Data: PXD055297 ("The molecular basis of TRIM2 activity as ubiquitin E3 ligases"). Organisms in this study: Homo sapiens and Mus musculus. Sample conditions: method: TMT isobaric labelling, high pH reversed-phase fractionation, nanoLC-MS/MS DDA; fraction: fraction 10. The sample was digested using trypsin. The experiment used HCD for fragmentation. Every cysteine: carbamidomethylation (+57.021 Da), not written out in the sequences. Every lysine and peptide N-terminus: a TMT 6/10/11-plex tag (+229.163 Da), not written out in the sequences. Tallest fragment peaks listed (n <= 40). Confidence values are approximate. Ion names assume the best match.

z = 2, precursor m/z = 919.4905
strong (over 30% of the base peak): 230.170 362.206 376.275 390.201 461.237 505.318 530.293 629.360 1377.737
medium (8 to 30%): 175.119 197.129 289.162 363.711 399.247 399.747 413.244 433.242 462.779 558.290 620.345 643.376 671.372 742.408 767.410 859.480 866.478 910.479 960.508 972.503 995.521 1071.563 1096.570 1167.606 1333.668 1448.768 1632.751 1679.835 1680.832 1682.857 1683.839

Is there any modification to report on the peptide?
No, none.

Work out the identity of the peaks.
{"230.170": "whole tag", "362.206": "a1", "376.275": "y1", "390.201": "b1", "433.242": "a2", "461.237": "b2", "505.318": "y2", "530.293": "a3", "558.290": "b3", "620.345": "y3", "643.376": "a4", "671.372": "b4", "742.408": "b5", "767.410": "y4", "866.478": "y5", "910.479": "prec-18(2+)", "972.503": "b7", "995.521": "y6", "1071.563": "b8", "1096.570": "y7", "1167.606": "y8", "1333.668": "b10", "1377.737": "y10", "1448.768": "y11"}

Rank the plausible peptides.
1) CAPLATEVFDEK (confidence 0.99)

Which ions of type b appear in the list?
b1, b2, b3, b4, b5, b7, b8 and b10.

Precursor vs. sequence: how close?
The error is -1.8 ppm, given a calculated m/z of 919.4921.